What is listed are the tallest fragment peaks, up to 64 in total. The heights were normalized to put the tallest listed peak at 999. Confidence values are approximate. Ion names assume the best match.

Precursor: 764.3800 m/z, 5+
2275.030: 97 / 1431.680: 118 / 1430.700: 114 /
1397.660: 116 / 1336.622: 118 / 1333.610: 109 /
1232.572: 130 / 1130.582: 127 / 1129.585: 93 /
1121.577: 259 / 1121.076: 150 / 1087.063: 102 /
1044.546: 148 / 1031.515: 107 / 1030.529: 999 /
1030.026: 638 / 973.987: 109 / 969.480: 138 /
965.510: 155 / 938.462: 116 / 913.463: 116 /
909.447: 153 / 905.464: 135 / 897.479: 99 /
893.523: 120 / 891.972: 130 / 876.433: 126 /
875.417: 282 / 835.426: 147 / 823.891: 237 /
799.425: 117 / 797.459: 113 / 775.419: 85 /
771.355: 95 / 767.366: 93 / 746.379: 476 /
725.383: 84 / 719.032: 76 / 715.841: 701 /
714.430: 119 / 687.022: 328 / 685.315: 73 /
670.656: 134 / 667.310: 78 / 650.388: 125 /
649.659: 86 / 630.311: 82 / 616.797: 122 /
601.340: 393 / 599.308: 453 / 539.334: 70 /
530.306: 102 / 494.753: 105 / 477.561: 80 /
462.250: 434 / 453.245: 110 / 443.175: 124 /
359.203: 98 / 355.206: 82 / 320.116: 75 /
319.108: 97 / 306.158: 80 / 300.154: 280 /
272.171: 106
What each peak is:
y2 +MR	306.158
y4 +GV	462.250
y5 +H	599.308
y6 +F	746.379
y7 +E	875.417
y8++ +L	494.753
y10 +ED	1232.572
y10++	616.797
y11 +T	1333.610
y11++	667.310
y12++ +P	715.841
y12+++	477.561
b3 +LAD	300.154
b14++	835.426
b15++ +L	891.972
b16++ +F	965.510
b17++ +E	1030.026
b17+++	687.022
y13-H2O++	771.355
b19-H2O++	1121.076
b19-NH3++	1121.577
internal PTED	443.175
b17++ iso1	1030.529
Plausible peptides:
  LADIIHHWNANRLDLFEISQ[+0.9840]PTEDLEFHGVMR	medium
  LADIIHHWNANRLDLFEISQPTEDLEFHGVMR via the M+1 peak	very low
A deamidated peptide is hard to tell from a heavier isotope of the unmodified one.
Protein: Afadin (AFDN, P55196)
Residues: 13-44

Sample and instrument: Species: Homo sapiens. The sample: material: cultured cells; fraction: HILIC fraction 13. The peptides come from proteins digested with trypsin. Fragmentation type: HCD.